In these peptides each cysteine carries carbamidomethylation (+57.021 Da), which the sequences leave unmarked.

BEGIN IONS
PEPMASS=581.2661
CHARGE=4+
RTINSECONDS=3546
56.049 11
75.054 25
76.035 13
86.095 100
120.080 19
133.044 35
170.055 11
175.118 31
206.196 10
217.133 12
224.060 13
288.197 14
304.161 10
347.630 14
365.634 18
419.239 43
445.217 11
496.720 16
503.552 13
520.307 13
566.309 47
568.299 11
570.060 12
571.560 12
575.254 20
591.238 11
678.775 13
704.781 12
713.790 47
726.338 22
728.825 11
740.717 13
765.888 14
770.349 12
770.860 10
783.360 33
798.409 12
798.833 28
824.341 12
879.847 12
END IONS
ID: IGTHNGSFHCDEALGCFMIR (90%)
Chemical formula: C98H148N30O30S3 | Monoisotopic mass: 2321.0140 Da | Precursor mass error: +9.2 ppm | Share of listed intensity explained: 51% | Bonds covered: 8 of 19 | Neutral mass: 2321.035 Da
Fragment matches:
- y1, 175.12
- y2, 288.20
- y3, 419.24
- y4, 566.31
- y5, 726.34
- y6, 783.36
- y12+++, 503.55
- b13++, 713.79
- b15++, 798.83
- b13-H2O++, 704.78
- immonium L/I, 86.10
- immonium F, 120.08

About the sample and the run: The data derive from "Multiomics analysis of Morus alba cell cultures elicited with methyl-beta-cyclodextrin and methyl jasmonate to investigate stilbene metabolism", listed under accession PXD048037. The biological material was derived from Morus alba. Sample conditions: material: suspension culture cells; extract: total protein, phenol extraction, tryptic digest. Cleavage enzyme: trypsin. Acquisition details: instrument 6550 iFunnel Q-TOF LC/MS, fragmentation CID.